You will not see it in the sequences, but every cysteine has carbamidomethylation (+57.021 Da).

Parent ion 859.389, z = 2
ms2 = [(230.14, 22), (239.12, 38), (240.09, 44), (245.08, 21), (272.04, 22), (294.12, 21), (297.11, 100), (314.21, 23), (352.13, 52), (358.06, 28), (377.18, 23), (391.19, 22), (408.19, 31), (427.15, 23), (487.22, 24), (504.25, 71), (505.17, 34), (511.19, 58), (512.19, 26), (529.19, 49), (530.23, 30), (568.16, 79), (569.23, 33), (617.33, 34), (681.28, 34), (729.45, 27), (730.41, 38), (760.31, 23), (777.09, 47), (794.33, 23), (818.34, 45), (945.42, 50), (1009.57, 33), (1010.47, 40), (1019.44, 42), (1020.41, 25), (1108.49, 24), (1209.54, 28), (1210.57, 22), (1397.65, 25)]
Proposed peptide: QQGMTYSQLICNM(ox)K (prob. 99%)
Modified residues: oxidation on M13
Chemical formula: C70H116N20O24S3
Calculated monoisotopic mass: 1716.7633 Da
Matched intensity: 41%
Backbone bonds with an ion: 7 of 13
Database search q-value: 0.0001
Protein match: Large ribosomal subunit protein bL20 (rplT, Q114D6)
Protein's organism: Trichodesmium erythraeum
Precursor neutral mass: 1716.763 Da
Annotation: y2 = 294.12, y3 = 408.19, y4 = 568.16, y5 = 681.28, y6 = 794.33, y8 = 1009.57, b3 = 314.21, y3-NH3 = 391.19, b2-H2O = 239.12, b2-NH3 = 240.09, b3-NH3 = 297.11, b4-H2O = 427.15, b5-NH3 = 529.19, b9-H2O = 1019.44, y4 iso1 = 569.23

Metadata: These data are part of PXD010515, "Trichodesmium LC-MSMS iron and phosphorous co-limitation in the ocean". This one is from Trichodesmium erythraeum IMS101. Conditions of this sample: strain: IMS101. Protein digestion was performed with trypsin. Tandem mass spectra were obtained on Orbitrap Fusion. Fragment tolerance: 0.5 m/z.